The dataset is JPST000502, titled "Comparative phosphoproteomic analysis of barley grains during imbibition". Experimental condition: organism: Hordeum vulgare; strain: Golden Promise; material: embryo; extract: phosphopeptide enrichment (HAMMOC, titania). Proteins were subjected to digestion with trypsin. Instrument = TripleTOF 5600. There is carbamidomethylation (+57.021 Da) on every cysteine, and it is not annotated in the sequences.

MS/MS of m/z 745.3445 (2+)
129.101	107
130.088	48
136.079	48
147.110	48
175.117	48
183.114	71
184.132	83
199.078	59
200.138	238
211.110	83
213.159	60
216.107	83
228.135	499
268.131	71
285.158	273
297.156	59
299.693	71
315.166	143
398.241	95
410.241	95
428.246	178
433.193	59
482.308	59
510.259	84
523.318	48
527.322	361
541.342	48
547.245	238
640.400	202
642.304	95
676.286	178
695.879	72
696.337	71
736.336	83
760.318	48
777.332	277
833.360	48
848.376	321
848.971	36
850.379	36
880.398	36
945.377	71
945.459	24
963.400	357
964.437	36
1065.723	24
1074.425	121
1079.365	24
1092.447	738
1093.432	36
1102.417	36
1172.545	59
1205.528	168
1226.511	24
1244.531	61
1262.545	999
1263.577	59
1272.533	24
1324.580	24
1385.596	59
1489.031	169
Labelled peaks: 129.101: y1-H2O | 130.088: y1-NH3 | 147.110: y1 | 200.138: a2 | 211.110: b2-NH3 | 228.135: b2 | 268.131: b3-NH3 | 285.158: b3 | 398.241: b4 | 510.259: b5-NH3 | 547.245: y5 | 642.304: b6 | 676.286: y6 | 736.336: prec-H2O++ | 760.318: y7-NH3 | 777.332: y7 | 848.376: y8 | 945.377: y9-H2O | 963.400: y9 | 1074.425: y10-H2O | 1092.447: y10 | 1205.528: y11 | 1244.531: y12-H2O | 1262.545: y12
Sequence: NLGLEDATENDGNK - 99%
Chemical formula: C59H96N18O27; Mass error: +3.5 ppm; Explained intensity: 66%; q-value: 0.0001; Measured neutral mass: 1488.674 Da